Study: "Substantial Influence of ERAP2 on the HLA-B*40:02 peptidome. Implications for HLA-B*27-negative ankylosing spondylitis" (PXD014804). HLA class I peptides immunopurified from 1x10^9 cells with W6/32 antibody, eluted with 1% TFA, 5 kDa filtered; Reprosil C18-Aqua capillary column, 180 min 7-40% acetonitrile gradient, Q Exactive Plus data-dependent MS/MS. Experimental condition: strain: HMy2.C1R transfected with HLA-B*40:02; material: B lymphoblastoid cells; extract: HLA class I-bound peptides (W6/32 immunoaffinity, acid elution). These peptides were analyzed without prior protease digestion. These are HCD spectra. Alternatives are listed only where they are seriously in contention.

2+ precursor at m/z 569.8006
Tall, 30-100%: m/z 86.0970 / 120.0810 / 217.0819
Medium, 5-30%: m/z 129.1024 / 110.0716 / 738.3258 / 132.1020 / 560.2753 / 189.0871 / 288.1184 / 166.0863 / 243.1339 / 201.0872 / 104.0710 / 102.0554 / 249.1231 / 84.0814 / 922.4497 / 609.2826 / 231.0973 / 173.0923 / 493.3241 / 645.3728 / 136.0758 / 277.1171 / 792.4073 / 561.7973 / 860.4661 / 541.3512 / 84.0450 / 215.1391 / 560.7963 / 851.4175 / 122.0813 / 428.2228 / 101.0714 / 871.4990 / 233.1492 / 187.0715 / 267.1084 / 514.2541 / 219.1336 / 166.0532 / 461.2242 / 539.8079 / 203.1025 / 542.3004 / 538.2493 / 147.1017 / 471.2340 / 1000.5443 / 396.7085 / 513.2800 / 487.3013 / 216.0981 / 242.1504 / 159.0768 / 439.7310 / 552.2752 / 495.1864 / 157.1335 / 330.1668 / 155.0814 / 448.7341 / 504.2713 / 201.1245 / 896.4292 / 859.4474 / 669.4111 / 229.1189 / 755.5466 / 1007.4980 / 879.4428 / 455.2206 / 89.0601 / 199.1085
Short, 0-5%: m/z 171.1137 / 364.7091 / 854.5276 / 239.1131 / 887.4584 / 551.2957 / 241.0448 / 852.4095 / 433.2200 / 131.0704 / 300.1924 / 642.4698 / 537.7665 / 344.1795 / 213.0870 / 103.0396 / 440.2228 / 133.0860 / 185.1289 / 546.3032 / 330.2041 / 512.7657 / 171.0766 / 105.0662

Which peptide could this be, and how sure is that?
FERIVM[+15.9949]SQL
Match probability: 0.99

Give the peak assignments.
ion	m/z
y1	132.10
b2	277.12
b3	433.22
b4	546.30
b5	645.37
b6	792.41
b6²⁺	396.71
b7	879.44
b7²⁺	440.22
b8	1007.50
y2-H2O	242.15
y2-NH3	243.13
y3-NH3	330.17
a2	249.12
parent-H2O²⁺	560.80
imm(E-H2O)	84.05
imm(L/I)	86.10
imm(Q)	101.07
imm(E)	102.06
imm(F)	120.08

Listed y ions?
y1.

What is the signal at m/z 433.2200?
m/z 433.2200 = b3; the first 3 residues (FER), charge 1+.

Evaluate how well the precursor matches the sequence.
We calculate m/z 569.7999, so the error is +1.2 ppm.

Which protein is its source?
Putative RRN3-like protein RRN3P1 (RRN3P1, Q2M238), residues 116 to 124; it is shared, with other genes numbering 1.